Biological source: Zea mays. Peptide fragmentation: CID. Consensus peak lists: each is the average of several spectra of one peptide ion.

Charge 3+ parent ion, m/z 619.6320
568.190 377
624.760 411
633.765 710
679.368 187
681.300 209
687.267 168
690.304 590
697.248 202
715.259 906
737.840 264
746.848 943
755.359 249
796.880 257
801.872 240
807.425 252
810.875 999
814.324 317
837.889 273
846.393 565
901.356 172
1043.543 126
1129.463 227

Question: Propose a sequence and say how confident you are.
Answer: EHGDEFVSVEHILQAF
Match probability: 99%

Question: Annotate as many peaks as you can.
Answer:
568.190 → b5
624.760 → b11-H2O^2+
633.765 → b11^2+
681.300 → b12-H2O^2+
687.267 → a6
690.304 → b12^2+
697.248 → b6-H2O
715.259 → b6
737.840 → b13-H2O^2+
746.848 → b13^2+
801.872 → b14-H2O^2+
810.875 → b14^2+
814.324 → b7
846.393 → b15^2+
901.356 → b8
1043.543 → y9
1129.463 → b10

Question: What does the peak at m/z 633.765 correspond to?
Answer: mz=633.765; ion=b11^2+; description=the first 11 residues (EHGDEFVSVEH), charge 2+